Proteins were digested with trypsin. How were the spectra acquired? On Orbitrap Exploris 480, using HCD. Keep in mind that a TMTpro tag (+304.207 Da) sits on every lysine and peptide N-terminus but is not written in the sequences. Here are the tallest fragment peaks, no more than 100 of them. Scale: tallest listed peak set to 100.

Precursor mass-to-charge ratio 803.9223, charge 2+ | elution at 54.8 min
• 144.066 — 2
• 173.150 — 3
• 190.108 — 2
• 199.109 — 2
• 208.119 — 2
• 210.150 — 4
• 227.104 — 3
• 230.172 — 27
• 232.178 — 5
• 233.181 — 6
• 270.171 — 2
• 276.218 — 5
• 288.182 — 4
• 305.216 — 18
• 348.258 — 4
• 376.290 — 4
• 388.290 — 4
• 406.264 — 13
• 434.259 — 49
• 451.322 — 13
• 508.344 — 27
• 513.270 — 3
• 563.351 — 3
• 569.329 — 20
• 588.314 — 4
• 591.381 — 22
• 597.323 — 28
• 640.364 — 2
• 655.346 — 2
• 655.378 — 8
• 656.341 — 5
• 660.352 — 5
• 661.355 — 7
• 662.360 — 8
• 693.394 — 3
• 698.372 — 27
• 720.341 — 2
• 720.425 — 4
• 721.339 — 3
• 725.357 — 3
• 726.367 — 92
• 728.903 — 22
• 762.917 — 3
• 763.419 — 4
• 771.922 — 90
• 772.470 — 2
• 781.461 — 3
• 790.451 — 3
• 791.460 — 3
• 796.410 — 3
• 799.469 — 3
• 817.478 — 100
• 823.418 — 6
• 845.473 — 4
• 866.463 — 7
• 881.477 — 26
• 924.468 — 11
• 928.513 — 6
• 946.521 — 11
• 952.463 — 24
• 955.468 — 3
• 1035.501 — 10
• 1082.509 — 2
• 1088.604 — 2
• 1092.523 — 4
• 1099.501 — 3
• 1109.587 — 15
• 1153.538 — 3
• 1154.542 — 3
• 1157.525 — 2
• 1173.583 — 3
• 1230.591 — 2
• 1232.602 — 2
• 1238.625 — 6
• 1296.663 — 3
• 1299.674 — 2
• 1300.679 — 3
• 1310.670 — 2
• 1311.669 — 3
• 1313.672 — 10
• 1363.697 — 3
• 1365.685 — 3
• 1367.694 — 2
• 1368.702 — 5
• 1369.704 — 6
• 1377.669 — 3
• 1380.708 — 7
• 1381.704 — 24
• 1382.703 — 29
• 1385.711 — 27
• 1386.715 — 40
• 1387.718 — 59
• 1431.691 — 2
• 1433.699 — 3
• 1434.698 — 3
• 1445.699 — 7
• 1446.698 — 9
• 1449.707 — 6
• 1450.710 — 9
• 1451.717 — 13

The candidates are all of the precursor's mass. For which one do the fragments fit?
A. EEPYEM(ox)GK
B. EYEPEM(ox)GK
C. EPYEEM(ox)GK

(B)
Tally of matched b and y ions: 9 for A, 11 for B and 8 for C.

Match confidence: 0.99
Marked peaks:
  305.216 cleaved tag
  406.264 a_1
  434.259 b_1
  451.322 y_1
  508.344 y_2
  569.329 a_2
  591.381 y_3-64
  597.323 b_2
  655.378 y_3
  698.372 a_3
  720.425 y_4-64
  726.367 b_3
  771.922 p-64^2
  817.478 y_5-64
  823.418 b_4
  881.477 y_5
  924.468 a_5
  946.521 y_6-64
  952.463 b_5
  1035.501 b_6-64
  1092.523 b_7-64
  1099.501 b_6
  1109.587 y_7-64
  1173.583 y_7